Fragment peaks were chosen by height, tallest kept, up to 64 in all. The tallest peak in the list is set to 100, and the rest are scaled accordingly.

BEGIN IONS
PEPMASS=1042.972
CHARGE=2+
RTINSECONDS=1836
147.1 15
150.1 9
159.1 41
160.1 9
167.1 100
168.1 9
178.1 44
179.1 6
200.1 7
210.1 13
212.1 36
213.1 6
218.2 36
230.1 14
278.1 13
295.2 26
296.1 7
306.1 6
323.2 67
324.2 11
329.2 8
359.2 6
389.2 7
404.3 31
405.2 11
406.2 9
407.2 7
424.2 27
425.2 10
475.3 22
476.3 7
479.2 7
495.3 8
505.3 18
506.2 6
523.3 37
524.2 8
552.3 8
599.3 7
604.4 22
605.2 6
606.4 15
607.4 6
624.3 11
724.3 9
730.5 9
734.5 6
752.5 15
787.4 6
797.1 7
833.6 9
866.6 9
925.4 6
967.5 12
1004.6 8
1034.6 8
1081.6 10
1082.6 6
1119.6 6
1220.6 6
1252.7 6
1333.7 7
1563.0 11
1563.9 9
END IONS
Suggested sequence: [Carbamidomethyl]-HQTVTQNTNGNNDEAWAK
ID confidence: weak, 55%
Other contenders: H[Carbamidomethyl]QTVTQNTNGNNDEAWAK [very weak, 20%]
Localization is not certain.
Annotated peaks, assuming the first: 147.1 (y1+); 218.2 (y2+); 404.3 (y3+); 475.3 (y4+); 604.4 (y5+); 833.6 (y7+); 1004.6 (y9+); 1333.7 (y12+); 323.2 (b2+); 424.2 (b3+); 523.3 (b4+); 624.3 (b5+); 752.5 (b6+); 866.6 (b7+); 967.5 (b8+); 1081.6 (b9+); 1252.7 (b11+); 200.1 (y2-H2O+); 306.1 (b2-NH3+); 505.3 (b4-H2O+); 606.4 (b5-H2O+); 734.5 (b6-H2O+); 167.1 (a1+); 295.2 (a2+); 495.3 (a4+); 724.3 (a6+); 159.1 (immonium W); 405.2 (y3+ M+1); 425.2 (b3+ M+1); 476.3 (y4+ M+1); 524.2 (b4+ M+1); 605.2 (y5+ M+1); 1082.6 (b9+ M+1)

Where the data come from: Digestion protease: trypsin. Ion dissociation was performed by HCD. Fragment m/z values are accurate only to about 0.5.